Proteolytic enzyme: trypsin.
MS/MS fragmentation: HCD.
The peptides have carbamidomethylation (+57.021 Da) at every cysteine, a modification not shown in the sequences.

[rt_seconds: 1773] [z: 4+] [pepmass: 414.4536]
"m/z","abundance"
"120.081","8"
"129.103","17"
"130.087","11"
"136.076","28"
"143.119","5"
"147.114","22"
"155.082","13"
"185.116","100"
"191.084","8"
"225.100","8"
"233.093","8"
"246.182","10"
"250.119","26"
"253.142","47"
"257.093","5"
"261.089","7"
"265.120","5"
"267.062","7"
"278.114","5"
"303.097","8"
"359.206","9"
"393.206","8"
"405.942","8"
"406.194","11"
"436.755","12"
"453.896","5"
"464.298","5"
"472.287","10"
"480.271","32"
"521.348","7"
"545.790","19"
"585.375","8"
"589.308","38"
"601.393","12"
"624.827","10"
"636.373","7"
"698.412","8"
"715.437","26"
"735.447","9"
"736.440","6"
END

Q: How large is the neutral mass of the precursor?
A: The calculation (m/z − 1.00728) × 4 returns 1653.785 Da.

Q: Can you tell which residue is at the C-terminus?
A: Lysine [K].

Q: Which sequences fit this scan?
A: NYEASMSHVDKFVK (confident)

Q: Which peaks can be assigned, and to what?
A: 147.114 y1; 246.182 y2; 521.348 y4; 636.373 y5; 735.447 y6; 436.755 y7^2+; 480.271 y8^2+; 545.790 y9^2+; 589.308 y10^2+; 393.206 y10^3+; 624.827 y11^2+; 278.114 b2; 129.103 y1-H2O; 130.087 y1-NH3; 261.089 b2-NH3; 250.119 a2; 225.100 internal-SH; 120.081 F immonium; 136.076 Y immonium

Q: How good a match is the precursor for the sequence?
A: The calculated m/z comes out at 414.4528, for an error of +1.9 ppm.

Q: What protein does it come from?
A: Inositol polyphosphate-5-phosphatase A (INPP5A, Q14642), residues 60 to 73.